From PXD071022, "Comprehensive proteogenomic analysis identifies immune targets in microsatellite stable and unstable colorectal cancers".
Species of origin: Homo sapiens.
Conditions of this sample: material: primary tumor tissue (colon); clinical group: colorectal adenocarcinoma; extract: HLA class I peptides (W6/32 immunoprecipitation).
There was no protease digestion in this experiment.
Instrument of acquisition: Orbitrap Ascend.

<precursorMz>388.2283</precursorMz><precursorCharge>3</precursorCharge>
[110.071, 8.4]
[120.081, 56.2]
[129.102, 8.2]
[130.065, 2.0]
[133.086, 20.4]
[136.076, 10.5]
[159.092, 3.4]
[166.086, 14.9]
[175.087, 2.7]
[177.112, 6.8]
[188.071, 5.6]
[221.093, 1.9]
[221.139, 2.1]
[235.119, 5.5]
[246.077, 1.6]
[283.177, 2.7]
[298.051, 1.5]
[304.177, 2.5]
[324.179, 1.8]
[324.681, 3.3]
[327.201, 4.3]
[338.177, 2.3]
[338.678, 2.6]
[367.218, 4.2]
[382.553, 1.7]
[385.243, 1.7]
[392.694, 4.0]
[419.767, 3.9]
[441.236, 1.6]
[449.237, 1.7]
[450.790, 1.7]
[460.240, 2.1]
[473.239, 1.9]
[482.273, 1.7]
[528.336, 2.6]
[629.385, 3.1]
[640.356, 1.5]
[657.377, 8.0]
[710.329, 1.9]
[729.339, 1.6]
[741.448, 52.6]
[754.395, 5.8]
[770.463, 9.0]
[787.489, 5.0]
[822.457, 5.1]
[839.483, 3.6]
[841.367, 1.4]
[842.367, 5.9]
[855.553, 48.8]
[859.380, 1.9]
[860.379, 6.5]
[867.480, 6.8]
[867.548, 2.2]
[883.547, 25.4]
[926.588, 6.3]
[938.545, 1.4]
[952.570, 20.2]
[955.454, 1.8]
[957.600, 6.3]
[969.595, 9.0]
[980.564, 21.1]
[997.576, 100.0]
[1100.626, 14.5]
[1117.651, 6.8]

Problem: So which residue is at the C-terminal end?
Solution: F, that is, phenylalanine.

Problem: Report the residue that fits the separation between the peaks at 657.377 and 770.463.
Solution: They sit 113.086 apart, and that matches leucine or isoleucine (L/I) (residue mass 113.084).

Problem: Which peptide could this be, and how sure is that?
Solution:
#1 RSRKELLNF 99%

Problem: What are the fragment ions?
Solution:
120.08,Imm-F
166.09,y1
382.55,parent-NH3^3+
528.34,b4
629.39,a5
640.36,b5-NH3
657.38,b5
770.46,b6
855.55,a7
883.55,b7
980.56,b8-NH3

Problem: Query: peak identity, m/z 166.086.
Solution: At m/z 166.086: y1, corresponding to the last residue (F), charge 1+.